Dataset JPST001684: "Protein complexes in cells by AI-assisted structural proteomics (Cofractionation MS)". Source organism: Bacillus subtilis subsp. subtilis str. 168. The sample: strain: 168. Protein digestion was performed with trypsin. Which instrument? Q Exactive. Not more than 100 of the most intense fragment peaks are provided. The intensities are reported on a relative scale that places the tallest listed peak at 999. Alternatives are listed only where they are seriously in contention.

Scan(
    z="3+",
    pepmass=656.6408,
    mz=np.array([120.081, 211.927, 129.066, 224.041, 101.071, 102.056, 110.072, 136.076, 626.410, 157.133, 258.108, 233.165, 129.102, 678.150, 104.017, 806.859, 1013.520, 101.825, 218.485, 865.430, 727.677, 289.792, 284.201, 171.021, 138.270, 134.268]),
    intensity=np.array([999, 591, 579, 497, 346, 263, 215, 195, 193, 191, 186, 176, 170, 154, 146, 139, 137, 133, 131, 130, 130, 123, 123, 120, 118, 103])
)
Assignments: 865.430: y(7); 129.066: b(2) +GA; 258.108: b(3) +E; 101.071: a(2); 102.056: imm E; 110.072: imm H; 120.081: imm F
Assignment: GAEAFNSAAHFMDSLPFR [60%]
Precursor neutral mass: 1966.901 Da